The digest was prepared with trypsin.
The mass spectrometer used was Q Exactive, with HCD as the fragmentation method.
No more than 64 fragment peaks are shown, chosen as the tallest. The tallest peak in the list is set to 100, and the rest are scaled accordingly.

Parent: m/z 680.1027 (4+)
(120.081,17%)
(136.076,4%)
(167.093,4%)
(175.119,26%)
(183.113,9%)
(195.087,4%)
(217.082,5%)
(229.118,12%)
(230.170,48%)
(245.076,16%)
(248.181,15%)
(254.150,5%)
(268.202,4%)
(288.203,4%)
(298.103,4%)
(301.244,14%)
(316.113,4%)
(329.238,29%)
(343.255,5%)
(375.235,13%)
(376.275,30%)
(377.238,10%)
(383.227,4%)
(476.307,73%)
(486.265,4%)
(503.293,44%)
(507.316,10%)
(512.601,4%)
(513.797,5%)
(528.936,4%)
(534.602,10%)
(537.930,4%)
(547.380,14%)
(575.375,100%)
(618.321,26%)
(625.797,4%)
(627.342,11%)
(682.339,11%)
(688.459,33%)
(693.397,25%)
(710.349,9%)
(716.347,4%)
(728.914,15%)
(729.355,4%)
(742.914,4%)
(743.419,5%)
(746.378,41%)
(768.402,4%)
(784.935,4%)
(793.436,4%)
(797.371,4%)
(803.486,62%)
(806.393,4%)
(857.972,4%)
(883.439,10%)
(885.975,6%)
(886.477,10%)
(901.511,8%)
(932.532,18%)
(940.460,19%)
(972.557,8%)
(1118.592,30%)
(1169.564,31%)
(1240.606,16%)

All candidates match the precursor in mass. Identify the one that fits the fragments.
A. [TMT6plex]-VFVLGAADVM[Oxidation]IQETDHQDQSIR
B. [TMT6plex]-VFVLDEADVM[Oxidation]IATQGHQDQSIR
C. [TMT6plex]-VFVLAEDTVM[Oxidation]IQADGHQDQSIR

B, that is, [TMT6plex]-VFVLDEADVM[Oxidation]IATQGHQDQSIR. How many b and y ions does each candidate match? 11 for A, 17 for B and 12 for C.

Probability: 0.99
Peak identities: 120.081 F immonium; 167.093 int. GH-28; 175.119 y1; 195.087 int. GH; 217.082 int. DE-28; 229.118 int. LD; 230.170 intact tag; 245.076 int. DE; 288.203 y2; 298.103 int. DEA-18; 301.244 a1; 316.113 int. DEA; 329.238 b1; 375.235 y3; 476.307 b2; 486.265 y4-17; 503.293 y4; 547.380 a3; 575.375 b3; 618.321 y5; 688.459 b4; 729.355 y6-17; 746.378 y6; 803.486 b5; 883.439 y7; 932.532 b6; 940.460 y8; 1118.592 b8; 1169.564 y10; 1240.606 y11